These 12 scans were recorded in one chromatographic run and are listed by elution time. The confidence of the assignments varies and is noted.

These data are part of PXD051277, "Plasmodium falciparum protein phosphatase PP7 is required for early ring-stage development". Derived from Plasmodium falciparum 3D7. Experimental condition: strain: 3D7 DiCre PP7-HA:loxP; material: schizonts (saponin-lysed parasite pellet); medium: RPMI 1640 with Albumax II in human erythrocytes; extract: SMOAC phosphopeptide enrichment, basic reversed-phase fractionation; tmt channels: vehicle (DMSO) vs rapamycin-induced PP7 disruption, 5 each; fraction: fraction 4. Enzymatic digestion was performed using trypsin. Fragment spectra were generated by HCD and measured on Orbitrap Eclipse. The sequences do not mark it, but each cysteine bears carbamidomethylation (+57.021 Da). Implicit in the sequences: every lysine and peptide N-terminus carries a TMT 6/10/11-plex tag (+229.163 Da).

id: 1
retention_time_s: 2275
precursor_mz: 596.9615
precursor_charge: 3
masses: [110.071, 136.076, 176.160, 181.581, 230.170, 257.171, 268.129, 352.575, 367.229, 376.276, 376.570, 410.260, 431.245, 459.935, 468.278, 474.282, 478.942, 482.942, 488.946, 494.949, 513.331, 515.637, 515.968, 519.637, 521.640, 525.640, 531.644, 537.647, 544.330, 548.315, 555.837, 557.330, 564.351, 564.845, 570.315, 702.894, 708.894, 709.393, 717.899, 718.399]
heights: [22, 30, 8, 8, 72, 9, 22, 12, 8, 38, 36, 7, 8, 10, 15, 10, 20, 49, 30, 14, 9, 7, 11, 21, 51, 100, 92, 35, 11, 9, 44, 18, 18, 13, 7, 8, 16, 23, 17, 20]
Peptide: SNIY(+79.97)NNSSSHK (prob. 0.35); or SNIYNNSS(+79.97)SHK (prob. 0.20); or SNIYNNSSS(+79.97)HK (prob. 0.20); or SNIYNNS(+79.97)SSHK (prob. 0.15)
Taxon: Plasmodium falciparum
Neutral mass: 1787.863 Da
Peak labels (top candidate):
- 110.071: Imm-H
- 136.076: Imm-Y
- 230.170: tag ion
- 257.171: y2 2+
- 376.276: y1
- 431.245: b2
- 513.331: y2
- 544.330: b3

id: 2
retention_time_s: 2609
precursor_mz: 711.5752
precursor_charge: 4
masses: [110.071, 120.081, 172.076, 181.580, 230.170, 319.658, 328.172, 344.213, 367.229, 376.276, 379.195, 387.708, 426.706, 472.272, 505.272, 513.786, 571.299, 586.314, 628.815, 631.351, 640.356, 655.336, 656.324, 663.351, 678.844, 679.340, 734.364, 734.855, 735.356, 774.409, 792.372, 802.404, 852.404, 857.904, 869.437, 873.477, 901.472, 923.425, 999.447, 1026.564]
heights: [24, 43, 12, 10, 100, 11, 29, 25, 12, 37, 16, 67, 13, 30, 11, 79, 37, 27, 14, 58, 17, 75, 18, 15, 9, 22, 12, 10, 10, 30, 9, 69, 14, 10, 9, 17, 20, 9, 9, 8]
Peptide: NQNS(+79.97)FVMNNETNDHNENRK (prob. 0.99)
Elemental formula: C107[13C]8H182N35[15N]2O43PS
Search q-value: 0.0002
Taxon: Plasmodium falciparum
Neutral mass: 2842.272 Da
Peak labels:
- 110.071: Imm-H
- 120.081: Imm-F
- 230.170: tag ion
- 344.213: b1
- 376.276: y1
- 472.272: b2
- 505.272: y6-NH3 2+
- 513.786: y6 2+
- 571.299: y7 2+
- 586.314: b3
- 655.336: b4-H3PO4
- 678.844: y9 2+
- 734.364: y10-H2O 2+
- 734.855: y10-NH3 2+
- 735.356: y10-NH3 2+ M+1
- 802.404: b5-H3PO4
- 901.472: b6-H3PO4
- 999.447: b6
- 1026.564: y6

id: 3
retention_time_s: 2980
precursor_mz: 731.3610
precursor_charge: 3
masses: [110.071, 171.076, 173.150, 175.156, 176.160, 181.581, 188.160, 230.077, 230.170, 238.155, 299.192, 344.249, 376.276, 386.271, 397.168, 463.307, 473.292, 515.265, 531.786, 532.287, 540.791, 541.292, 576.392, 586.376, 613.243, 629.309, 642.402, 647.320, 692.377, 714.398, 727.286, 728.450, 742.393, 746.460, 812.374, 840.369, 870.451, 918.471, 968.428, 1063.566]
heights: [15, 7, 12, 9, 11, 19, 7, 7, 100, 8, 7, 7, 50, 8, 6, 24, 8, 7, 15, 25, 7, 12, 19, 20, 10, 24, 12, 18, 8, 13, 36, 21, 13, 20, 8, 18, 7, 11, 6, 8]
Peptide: S(+79.97)SENIQSNNVSM(+15.99)ISK (prob. 0.90); or SS(+79.97)ENIQSNNVSM(+15.99)ISK (prob. 0.05)
Elemental formula: C81[13C]8H153N22[15N]2O35PS
Taxon: Plasmodium falciparum
Neutral mass: 2191.061 Da
Peak labels (top candidate):
- 230.170: tag ion
- 376.276: y1
- 397.168: b1
- 463.307: y2
- 515.265: b3-H3PO4
- 576.392: y3
- 613.243: b3
- 629.309: b4-H3PO4
- 727.286: b4
- 742.393: b5-H3PO4
- 746.460: y5-CH4SO
- 812.374: a5
- 840.369: b5
- 870.451: b6-H3PO4
- 968.428: b6

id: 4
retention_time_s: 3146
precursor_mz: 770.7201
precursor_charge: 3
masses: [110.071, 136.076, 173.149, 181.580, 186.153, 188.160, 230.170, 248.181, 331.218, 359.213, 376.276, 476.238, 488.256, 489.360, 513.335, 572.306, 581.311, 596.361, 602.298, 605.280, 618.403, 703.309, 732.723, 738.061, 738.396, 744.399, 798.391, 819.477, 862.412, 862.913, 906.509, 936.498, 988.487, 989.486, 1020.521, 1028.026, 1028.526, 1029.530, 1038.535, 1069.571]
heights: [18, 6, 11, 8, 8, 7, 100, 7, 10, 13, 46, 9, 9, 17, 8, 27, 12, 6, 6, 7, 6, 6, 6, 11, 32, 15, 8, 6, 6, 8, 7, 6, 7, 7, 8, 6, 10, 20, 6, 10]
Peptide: EENKS(+79.97)DYSSNEIK (prob. 0.95)
Elemental formula: C87[13C]12H160N20[15N]3O37P
Taxon: Plasmodium falciparum
Neutral mass: 2309.138 Da
Peak labels:
- 136.076: Imm-Y
- 230.170: tag ion
- 331.218: a1
- 359.213: b1
- 376.276: y1
- 488.256: b2
- 489.360: y2
- 572.306: b6-H3PO4 2+
- 602.298: b3
- 618.403: y3
- 738.061: p-H3PO4 3+
- 819.477: y5
- 862.412: b11-H3PO4 2+
- 862.913: b11-H3PO4 2+ M+1
- 906.509: y6
- 1069.571: y7

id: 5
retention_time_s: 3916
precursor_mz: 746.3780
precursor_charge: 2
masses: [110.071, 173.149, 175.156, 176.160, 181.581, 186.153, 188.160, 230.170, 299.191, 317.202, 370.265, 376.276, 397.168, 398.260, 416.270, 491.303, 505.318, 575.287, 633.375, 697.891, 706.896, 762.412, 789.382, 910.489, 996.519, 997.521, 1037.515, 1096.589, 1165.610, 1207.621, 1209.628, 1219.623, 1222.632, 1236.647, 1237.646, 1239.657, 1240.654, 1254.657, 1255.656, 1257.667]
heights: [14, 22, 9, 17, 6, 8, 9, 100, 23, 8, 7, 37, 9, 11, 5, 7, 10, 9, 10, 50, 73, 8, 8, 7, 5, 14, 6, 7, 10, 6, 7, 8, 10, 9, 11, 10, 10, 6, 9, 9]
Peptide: S(+79.97)VSFEQEK (prob. 0.85); or SVS(+79.97)FEQEK (prob. 0.05)
Elemental formula: C57[13C]8H105N12[15N]2O23P
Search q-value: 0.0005
Taxon: Plasmodium falciparum
Neutral mass: 1490.741 Da
Peak labels (top candidate):
- 230.170: tag ion
- 376.276: y1
- 397.168: b1
- 398.260: b2-H3PO4
- 505.318: y2
- 633.375: y3
- 762.412: y4
- 996.519: y6

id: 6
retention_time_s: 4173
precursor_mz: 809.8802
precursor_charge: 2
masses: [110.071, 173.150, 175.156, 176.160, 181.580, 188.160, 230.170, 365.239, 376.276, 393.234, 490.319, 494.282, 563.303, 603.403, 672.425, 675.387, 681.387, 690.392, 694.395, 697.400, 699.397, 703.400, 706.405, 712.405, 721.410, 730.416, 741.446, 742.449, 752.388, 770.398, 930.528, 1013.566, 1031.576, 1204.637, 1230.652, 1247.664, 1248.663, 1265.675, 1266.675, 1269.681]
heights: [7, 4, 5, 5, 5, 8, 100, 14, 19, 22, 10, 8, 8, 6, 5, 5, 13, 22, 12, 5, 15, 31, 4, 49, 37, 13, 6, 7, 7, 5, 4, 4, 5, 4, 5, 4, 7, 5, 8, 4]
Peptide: YTS(+79.97)TSS(+79.97)LNK (prob. 0.55); or YTSTS(+79.97)S(+79.97)LNK (prob. 0.30); or YTST(+79.97)SS(+79.97)LNK (prob. 0.10)
Taxon: Plasmodium falciparum
Neutral mass: 1617.746 Da
Peak labels (top candidate):
- 230.170: tag ion
- 365.239: a1
- 376.276: y1
- 393.234: b1
- 490.319: y2
- 494.282: b2
- 563.303: b3-H3PO4
- 603.403: y3
- 672.425: y4-H3PO4
- 752.388: y4-H2O
- 770.398: y4

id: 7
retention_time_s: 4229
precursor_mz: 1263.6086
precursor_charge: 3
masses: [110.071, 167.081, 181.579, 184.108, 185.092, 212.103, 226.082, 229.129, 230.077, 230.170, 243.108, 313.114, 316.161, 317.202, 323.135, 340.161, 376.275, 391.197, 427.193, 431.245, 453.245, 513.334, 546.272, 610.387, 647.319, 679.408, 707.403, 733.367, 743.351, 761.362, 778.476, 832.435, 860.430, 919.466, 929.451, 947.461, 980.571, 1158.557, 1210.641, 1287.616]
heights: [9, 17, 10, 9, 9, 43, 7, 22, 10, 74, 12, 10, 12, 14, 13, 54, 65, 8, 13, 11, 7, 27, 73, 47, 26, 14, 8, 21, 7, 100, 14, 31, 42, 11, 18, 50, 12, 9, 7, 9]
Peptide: SNDTNVSPNQINDTNVSPNQINDTTVS(+79.97)PHK (prob. 0.90)
Elemental formula: C148[13C]8H253N44[15N]2O61P
Taxon: Plasmodium falciparum
Neutral mass: 3787.804 Da
Peak labels:
- 110.071: Imm-H
- 167.081: int. SP-H2O
- 184.108: int. PN-CO
- 185.092: int. SP
- 212.103: int. PN
- 230.077: int. ND
- 230.170: tag ion
- 243.108: int. NQ
- 317.202: b1
- 340.161: int. PNQ
- 376.275: y1
- 427.193: int. SPNQ
- 431.245: b2
- 453.245: int. PNQI
- 513.334: y2
- 546.272: b3
- 610.387: y3
- 647.319: b4
- 679.408: y4-H3PO4
- 733.367: a5
- 743.351: b5-H2O
- 761.362: b5
- 778.476: y5-H3PO4
- 832.435: a6
- 860.430: b6
- 919.466: a7
- 929.451: b7-H2O
- 947.461: b7
- 980.571: y7-H3PO4
- 1158.557: b9

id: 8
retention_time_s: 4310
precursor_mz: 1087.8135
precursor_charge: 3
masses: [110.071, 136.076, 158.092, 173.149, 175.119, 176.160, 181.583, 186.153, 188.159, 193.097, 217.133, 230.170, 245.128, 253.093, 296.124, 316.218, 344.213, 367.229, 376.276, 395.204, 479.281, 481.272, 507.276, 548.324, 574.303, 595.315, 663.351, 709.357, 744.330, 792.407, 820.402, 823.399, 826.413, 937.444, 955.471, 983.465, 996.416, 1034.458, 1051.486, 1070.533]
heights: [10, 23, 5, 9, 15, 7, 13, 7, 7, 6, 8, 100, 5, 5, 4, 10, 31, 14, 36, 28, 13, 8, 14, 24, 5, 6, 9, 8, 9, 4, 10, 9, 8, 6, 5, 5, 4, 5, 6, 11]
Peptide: HNNNNNNNSSGDNSNAIT(+79.97)PFYDGDK (prob. 0.55); or HNNNNNNNS(+79.97)SGDNSNAITPFYDGDK (prob. 0.15); or HNNNNNNNSSGDNS(+79.97)NAITPFYDGDK (prob. 0.15); or HNNNNNNNSS(+79.97)GDNSNAITPFYDGDK (prob. 0.10)
Taxon: Plasmodium falciparum
Neutral mass: 3260.419 Da
Peak labels (top candidate):
- 110.071: Imm-H
- 136.076: Imm-Y
- 230.170: tag ion
- 367.229: b1
- 376.276: y1
- 481.272: b2
- 548.324: y3
- 595.315: b3
- 663.351: y4
- 709.357: b4
- 823.399: b5
- 826.413: y5
- 937.444: b6
- 955.471: y6-H2O
- 1034.458: b7-NH3
- 1051.486: b7
- 1070.533: y7

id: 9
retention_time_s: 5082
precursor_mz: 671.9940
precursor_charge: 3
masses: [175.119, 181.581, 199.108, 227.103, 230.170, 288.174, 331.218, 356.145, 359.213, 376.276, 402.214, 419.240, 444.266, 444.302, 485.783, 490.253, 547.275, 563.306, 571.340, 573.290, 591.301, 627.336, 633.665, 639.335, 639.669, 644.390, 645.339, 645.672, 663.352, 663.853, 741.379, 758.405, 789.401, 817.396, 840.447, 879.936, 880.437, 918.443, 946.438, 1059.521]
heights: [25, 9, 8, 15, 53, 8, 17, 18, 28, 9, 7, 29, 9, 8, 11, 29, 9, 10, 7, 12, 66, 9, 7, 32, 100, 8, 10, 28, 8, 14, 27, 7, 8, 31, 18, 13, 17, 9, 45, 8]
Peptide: EMTPEEIVNS(+79.97)RPFR (prob. 0.99)
Elemental formula: C81[13C]4H138N22[15N]O29PS
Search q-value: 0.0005
Taxon: Plasmodium falciparum
Neutral mass: 2012.960 Da
Peak labels:
- 175.119: y1
- 199.108: int. TP
- 227.103: int. PE
- 230.170: tag ion
- 288.174: y4 2+
- 331.218: a1
- 356.145: int. PEE
- 359.213: b1
- 402.214: y3-NH3
- 419.240: y3
- 485.783: y8-H3PO4 2+
- 490.253: b2
- 563.306: a3
- 573.290: b3-H2O
- 591.301: b3
- 639.335: p-H3PO4 3+
- 663.352: y11-H3PO4 2+
- 758.405: y6-H3PO4
- 789.401: a5
- 817.396: b5
- 918.443: a6
- 946.438: b6
- 1059.521: b7

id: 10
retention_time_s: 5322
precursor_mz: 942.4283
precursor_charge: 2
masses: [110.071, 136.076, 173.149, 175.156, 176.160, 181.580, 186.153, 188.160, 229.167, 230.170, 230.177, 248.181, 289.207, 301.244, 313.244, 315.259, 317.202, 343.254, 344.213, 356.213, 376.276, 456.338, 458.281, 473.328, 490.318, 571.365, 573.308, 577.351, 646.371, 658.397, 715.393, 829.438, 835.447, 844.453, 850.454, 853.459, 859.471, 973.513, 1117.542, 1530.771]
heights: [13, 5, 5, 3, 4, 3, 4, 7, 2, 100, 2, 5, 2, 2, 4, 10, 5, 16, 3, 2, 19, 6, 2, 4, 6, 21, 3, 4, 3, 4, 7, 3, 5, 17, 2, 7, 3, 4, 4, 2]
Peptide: LLDSSNNS(+79.97)S(+79.97)SNK (prob. 0.95)
Elemental formula: C65[13C]8H126N18[15N]2O33P2
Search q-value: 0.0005
Neutral mass: 1882.842 Da
Peak labels:
- 230.170: tag ion
- 315.259: a1
- 343.254: b1
- 376.276: y1
- 456.338: b2
- 490.318: y2
- 571.365: b3
- 577.351: y3
- 646.371: y4-H3PO4
- 658.397: b4
- 859.471: b6
- 973.513: b7

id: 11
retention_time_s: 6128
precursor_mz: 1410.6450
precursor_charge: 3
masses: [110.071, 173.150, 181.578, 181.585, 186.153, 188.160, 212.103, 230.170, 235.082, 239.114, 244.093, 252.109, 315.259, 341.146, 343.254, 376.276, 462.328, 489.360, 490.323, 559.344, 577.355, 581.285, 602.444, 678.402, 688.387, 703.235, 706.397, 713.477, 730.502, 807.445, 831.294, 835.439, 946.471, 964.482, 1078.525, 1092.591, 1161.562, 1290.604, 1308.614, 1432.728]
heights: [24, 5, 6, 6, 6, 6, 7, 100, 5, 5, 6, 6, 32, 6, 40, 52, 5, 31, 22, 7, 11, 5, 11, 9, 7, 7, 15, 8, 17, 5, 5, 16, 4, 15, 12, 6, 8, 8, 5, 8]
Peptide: IFSEEENTEVESAENNHTNS(+79.97)LNPNESCDQIIK (prob. 0.30); or IFSEEENTEVES(+79.97)AENNHTNSLNPNESCDQIIK (prob. 0.25); or IFSEEENTEVESAENNHT(+79.97)NSLNPNESCDQIIK (prob. 0.20); or IFSEEENT(+79.97)EVESAENNHTNSLNPNESCDQIIK (prob. 0.10)
Taxon: Plasmodium falciparum
Neutral mass: 4228.913 Da
Peak labels (top candidate):
- 110.071: Imm-H
- 212.103: int. NP
- 230.170: tag ion
- 239.114: int. HT
- 244.093: int. EN
- 252.109: int. NH
- 315.259: a1
- 341.146: int. PNE
- 343.254: b1
- 376.276: y1
- 462.328: a2
- 489.360: y2
- 490.323: b2
- 559.344: b3-H2O
- 577.355: b3
- 602.444: y3
- 678.402: a4
- 688.387: b4-H2O
- 703.235: int. PNESCD
- 706.397: b4
- 713.477: y4-NH3
- 730.502: y4
- 807.445: a5
- 835.439: b5
- 946.471: b6-H2O
- 964.482: b6
- 1078.525: b7
- 1092.591: y7
- 1161.562: b8-H2O
- 1290.604: b9-H2O
- 1308.614: b9
- 1432.728: y10

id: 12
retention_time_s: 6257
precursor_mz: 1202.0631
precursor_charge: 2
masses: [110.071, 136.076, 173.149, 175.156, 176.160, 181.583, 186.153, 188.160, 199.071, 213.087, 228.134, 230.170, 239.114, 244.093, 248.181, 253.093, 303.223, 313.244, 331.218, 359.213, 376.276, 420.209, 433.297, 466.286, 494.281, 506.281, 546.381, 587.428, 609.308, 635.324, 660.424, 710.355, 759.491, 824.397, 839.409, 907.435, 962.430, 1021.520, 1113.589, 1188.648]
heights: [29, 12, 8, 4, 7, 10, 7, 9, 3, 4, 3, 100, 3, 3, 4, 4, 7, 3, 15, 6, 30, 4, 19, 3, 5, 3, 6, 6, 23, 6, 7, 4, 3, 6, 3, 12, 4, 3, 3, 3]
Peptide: TYDTNT(+79.97)ITES(+79.97)EVNIGK (prob. 0.45); or TYDTNT(+79.97)IT(+79.97)ESEVNIGK (prob. 0.35); or TYDTNTIT(+79.97)ES(+79.97)EVNIGK (prob. 0.20)
Taxon: Plasmodium falciparum
Neutral mass: 2402.112 Da
Peak labels (top candidate):
- 136.076: Imm-Y
- 230.170: tag ion
- 303.223: a1
- 331.218: b1
- 376.276: y1
- 433.297: y2
- 466.286: a2
- 494.281: b2
- 546.381: y3
- 609.308: b3
- 660.424: y4
- 710.355: b4
- 759.491: y5
- 824.397: b5
- 907.435: b6-H3PO4